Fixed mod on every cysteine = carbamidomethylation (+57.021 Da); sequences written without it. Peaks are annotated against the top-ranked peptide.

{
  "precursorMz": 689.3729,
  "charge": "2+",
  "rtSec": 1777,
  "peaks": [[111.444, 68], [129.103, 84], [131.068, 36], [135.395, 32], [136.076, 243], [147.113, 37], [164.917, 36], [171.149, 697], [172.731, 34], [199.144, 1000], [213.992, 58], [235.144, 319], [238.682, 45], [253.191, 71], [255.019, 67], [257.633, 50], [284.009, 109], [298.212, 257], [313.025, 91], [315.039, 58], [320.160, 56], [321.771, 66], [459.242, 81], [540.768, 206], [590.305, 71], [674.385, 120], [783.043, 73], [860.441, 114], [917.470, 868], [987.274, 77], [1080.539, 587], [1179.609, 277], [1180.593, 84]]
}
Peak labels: 129.103: y1-H2O, 136.076: imm. Y, 147.113: y1, 171.149: a2, 199.144: b2, 298.212: b3, 320.160: internal-VYG, 459.242: y9++, 540.768: y10++, 590.305: y11++, 674.385: y6, 860.441: y8, 917.470: y9, 1080.539: y10, 1179.609: y11
Peptide call: VVVYGGEGDNLKK
Certainty: 99%
Intensity explained: 77%
Bonds covered: 6 of 12
Protein: E3 ubiquitin-protein ligase HECTD3 (HECTD3, Q5T447)
Species: Homo sapiens
Stretches of unproven order: G6-E7, G8-K12

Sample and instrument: Sample organism: Homo sapiens. The enzyme used for digestion was trypsin. Fragmentation: HCD.